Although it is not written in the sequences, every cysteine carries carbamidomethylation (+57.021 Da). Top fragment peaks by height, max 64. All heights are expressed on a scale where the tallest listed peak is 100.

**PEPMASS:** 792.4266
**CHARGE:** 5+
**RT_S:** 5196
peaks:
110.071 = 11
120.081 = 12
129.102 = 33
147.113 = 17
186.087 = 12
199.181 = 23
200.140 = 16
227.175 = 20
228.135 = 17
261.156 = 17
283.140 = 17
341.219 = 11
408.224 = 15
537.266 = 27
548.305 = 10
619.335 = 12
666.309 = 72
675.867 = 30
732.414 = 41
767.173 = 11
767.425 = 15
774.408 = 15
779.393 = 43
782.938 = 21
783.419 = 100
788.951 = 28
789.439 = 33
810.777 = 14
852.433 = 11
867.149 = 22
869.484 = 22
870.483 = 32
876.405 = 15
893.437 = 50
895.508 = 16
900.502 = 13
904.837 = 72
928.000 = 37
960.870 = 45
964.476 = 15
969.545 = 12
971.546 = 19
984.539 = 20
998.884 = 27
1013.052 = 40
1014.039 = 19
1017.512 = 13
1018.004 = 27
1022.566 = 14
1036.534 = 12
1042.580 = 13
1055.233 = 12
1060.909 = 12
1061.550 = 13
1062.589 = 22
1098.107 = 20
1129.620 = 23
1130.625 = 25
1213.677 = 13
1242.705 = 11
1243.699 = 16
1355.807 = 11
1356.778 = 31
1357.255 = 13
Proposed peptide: ILTGDHVNHLIHLIYDLGVAPHIGLPANANLEEFNK [99%]
PTMs: none; Molecular formula: C181H281N49O51; Theoretical neutral mass: 3957.0901 Da; Explained intensity: 61%; Protein's organism: Mus musculus; Precursor neutral mass: 3957.097 Da; Order not fixed by the main ion series: T3-I11, P21-G24, P26-A27
Ions assigned:
110.071 → H immonium
120.081 → F immonium
129.102 → y1-H2O
147.113 → y1
186.087 → internal AN
199.181 → a2
200.140 → internal NL-CO
227.175 → b2
228.135 → internal NL
261.156 → y2
283.140 → internal PAN
341.219 → internal LGVA
408.224 → y3
537.266 → y4
666.309 → y5
675.867 → b12(2+)
732.414 → b13(2+)
779.393 → y6
788.951 → b14(2+)
867.149 → b24(3+)
870.483 → b15(2+)
876.405 → y7-NH3
893.437 → y7
904.837 → b25(3+)
928.000 → b16(2+)
960.870 → b27(3+)
964.476 → y8
984.539 → b17(2+)
998.884 → b28(3+)
1013.052 → b18(2+)
1022.566 → b29(3+)
1062.589 → b19(2+)
1098.107 → b20(2+)
1213.677 → b11

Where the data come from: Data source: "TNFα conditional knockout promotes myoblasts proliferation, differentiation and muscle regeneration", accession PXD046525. This one is from Mus musculus. Sample details: material: primary myoblasts; genotype: floxed control (Tnf flox); time: 2 days differentiation; extract: cytoplasmic protein fraction. Digestion protease: trypsin. MS/MS on Orbitrap Exploris 480, fragmentation by HCD.